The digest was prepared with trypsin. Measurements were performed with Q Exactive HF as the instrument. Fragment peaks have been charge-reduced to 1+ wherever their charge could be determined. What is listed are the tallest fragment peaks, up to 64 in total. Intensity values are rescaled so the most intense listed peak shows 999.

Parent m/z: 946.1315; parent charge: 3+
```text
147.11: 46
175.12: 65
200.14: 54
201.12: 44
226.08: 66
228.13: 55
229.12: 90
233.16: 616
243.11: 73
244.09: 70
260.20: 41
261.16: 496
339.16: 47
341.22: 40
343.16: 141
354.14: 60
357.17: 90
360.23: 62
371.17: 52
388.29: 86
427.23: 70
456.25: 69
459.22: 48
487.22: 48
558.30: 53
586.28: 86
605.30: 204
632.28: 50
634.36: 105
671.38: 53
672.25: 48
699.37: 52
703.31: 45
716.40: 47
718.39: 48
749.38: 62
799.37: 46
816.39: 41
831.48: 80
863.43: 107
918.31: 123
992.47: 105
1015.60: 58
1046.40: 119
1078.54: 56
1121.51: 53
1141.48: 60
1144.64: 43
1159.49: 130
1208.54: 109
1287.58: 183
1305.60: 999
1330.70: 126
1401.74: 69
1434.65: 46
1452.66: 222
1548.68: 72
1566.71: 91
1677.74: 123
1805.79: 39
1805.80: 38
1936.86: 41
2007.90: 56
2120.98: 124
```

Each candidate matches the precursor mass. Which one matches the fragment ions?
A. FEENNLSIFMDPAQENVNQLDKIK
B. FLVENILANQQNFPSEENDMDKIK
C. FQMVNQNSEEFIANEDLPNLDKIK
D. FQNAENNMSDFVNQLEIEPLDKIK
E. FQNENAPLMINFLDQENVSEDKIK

FLVENILANQQNFPSEENDMDKIK, listed as B.

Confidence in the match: 0.99
Fragment annotation: 147.11 -> y1, 260.20 -> y2, 388.29 -> y3, 634.36 -> y5, 749.38 -> y6, 863.43 -> y7, 992.47 -> y8, 1121.51 -> y9, 1208.54 -> y10, 1305.60 -> y11, 1452.66 -> y12, 1566.71 -> y13, 1936.86 -> y16, 2007.90 -> y17, 2120.98 -> y18, 261.16 -> b2, 360.23 -> b3, 716.40 -> b6, 1287.58 -> y11-H2O, 1434.65 -> y12-H2O, 1677.74 -> y14-NH3, 1805.80 -> y15-NH3, 586.28 -> b5-NH3, 699.37 -> b6-NH3, 233.16 -> a2, 200.14 -> int(NI-CO), 201.12 -> int(VE-CO), 226.08 -> int(EN-H2O), 228.13 -> int(NI), 229.12 -> int(VE), 243.11 -> int(NQ), 244.09 -> int(EN), 339.16 -> int(ENI-H2O), 341.22 -> int(NIL), 343.16 -> int(VEN), 357.17 -> int(ENI), 371.17 -> int(NQQ), 456.25 -> int(LVEN), 672.25 -> int(PSEEND)